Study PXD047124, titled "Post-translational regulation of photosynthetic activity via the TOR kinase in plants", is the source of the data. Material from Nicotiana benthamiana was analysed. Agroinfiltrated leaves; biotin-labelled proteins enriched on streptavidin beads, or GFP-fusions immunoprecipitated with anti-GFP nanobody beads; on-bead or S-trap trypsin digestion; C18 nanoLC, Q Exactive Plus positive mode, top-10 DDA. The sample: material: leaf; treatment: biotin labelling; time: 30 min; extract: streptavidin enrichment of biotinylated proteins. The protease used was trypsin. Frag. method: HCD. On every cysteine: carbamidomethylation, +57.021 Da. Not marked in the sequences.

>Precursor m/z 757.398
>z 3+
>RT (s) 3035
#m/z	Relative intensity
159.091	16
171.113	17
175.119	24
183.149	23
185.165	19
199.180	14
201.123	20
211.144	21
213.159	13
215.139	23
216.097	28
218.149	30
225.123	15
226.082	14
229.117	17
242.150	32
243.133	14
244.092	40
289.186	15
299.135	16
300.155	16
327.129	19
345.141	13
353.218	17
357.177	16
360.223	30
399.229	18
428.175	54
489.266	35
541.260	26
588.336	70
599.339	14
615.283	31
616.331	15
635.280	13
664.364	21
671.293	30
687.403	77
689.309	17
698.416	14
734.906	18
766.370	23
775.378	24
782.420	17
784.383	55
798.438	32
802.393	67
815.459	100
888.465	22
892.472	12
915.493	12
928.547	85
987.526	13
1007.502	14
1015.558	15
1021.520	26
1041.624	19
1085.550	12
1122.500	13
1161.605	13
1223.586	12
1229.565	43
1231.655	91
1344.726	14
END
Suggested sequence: IGADSTGSIPSNELLQVVEAAAK
Match confidence: 0.99
Alternatives: -
Modified residues: none
Monoisotopic mass: 2269.1802 Da
Bond coverage: 14 of 22
Measured neutral mass: 2269.172 Da
Order not fixed by the main ion series: I1-G2, S5-S8, P10-E13, A22-K23
Peaks accounted for: 171.113 b2; 183.149 int IP-CO; 201.123 y2-NH3; 211.144 int IP; 215.139 int EL-CO; 216.097 int NE-CO; 218.149 y2; 225.123 int EL-H2O; 226.082 int NE-H2O; 229.117 int VE; 242.150 b3; 243.133 int EL; 244.092 int NE; 289.186 y3; 299.135 int PSN; 300.155 int VEA; 357.177 b4; 360.223 y4; 399.229 y8-H2O^2; 428.175 int PSNE; 489.266 y5; 541.260 int PSNEL; 588.336 y6; 671.293 b8-H2O; 687.403 y7; 689.309 b8; 734.906 y14^2; 784.383 b9-H2O; 798.438 y8-NH3; 802.393 b9; 815.459 y8; 928.547 y9; 1041.624 y10; 1229.565 b13